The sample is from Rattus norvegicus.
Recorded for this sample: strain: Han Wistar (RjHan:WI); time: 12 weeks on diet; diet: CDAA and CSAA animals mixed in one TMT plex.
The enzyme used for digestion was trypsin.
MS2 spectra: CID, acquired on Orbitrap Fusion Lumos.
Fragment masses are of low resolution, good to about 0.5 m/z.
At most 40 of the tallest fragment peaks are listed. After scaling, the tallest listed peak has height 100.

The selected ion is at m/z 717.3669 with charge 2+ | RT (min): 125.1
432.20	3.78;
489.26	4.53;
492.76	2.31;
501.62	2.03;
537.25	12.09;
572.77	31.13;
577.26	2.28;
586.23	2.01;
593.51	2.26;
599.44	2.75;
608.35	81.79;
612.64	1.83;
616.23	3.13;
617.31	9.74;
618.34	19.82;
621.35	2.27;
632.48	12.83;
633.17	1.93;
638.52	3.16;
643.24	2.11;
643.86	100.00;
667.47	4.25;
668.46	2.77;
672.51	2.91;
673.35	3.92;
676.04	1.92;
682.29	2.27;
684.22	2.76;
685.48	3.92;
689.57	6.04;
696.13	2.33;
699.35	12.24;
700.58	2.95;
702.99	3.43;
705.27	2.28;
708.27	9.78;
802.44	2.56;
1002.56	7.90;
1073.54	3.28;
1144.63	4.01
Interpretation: (tmt)-EATEAATVAAAAE
Confidence: 90%
Alternative assignments: none
Chemical formula: C57[13C]4H101N14[15N]O24
Error: -3.9 ppm
Cleavages seen: 4 of 12
Protein match: Synaptic vesicle membrane protein VAT-1 homolog (Vat1, Q3MIE4)
Location: 6-18
Taxon: Rattus norvegicus
Annotated peaks:
432.20	3.78 = y5;
489.26	4.53 = n/a;
492.76	2.31 = n/a;
501.62	2.03 = n/a;
537.25	12.09 = n/a;
572.77	31.13 = n/a;
577.26	2.28 = n/a;
586.23	2.01 = n/a;
593.51	2.26 = n/a;
599.44	2.75 = n/a;
608.35	81.79 = n/a;
612.64	1.83 = n/a;
616.23	3.13 = n/a;
617.31	9.74 = n/a;
618.34	19.82 = n/a;
621.35	2.27 = n/a;
632.48	12.83 = y7 or a4;
633.17	1.93 = n/a;
638.52	3.16 = n/a;
643.24	2.11 = n/a;
643.86	100.00 = n/a;
667.47	4.25 = n/a;
668.46	2.77 = n/a;
672.51	2.91 = n/a;
673.35	3.92 = n/a;
676.04	1.92 = n/a;
682.29	2.27 = n/a;
684.22	2.76 = n/a;
685.48	3.92 = n/a;
689.57	6.04 = n/a;
696.13	2.33 = n/a;
699.35	12.24 = n/a;
700.58	2.95 = n/a;
702.99	3.43 = n/a;
705.27	2.28 = n/a;
708.27	9.78 = p-H2O++;
802.44	2.56 = b6;
1002.56	7.90 = b8;
1073.54	3.28 = b9;
1144.63	4.01 = b10